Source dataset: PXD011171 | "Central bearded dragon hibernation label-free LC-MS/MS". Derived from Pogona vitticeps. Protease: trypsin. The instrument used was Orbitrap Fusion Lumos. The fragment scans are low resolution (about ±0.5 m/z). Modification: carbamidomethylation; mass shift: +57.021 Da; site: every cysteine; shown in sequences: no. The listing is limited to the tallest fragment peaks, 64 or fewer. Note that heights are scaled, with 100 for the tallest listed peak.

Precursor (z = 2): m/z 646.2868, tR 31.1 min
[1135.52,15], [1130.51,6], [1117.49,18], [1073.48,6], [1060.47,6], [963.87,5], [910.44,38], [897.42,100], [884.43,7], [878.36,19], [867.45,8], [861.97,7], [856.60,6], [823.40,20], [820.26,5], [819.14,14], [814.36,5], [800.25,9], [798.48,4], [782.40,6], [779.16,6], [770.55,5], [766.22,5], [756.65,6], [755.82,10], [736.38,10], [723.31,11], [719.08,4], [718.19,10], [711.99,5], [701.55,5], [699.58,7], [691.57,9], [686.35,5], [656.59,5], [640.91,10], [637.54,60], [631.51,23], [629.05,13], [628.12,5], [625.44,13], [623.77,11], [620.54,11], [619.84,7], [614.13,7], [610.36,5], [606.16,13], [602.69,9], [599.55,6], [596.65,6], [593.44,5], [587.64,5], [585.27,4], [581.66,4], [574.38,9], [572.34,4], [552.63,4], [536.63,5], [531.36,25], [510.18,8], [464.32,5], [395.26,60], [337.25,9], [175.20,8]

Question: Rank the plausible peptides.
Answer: SGGYSSSRDYGR
Reliability: 0.99
Close rivals: nothing close

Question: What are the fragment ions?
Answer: {"y1": 175.20, "a4": 337.25, "y3": 395.26, "y8 2+": 464.32, "y4": 510.18, "y10 2+": 574.38, "y11 2+": 602.69, "p-H2O 2+": 637.54, "y6-NH3": 736.38, "b8": 782.40, "y7-NH3": 823.40, "b9": 897.42, "y8-NH3": 910.44, "b10": 1060.47, "y9-NH3": 1073.48, "b11": 1117.49, "y10-NH3": 1130.51}

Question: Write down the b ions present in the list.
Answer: b8, b9, b10 and b11.

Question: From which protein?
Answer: RNA-binding protein 3 (LOC110081131, A0A6J0TXJ0), residues 120 to 131.

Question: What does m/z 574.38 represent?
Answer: The ion at m/z 574.38 is y10 2+, corresponding to the last 10 residues (GYSSSRDYGR), charge 2+.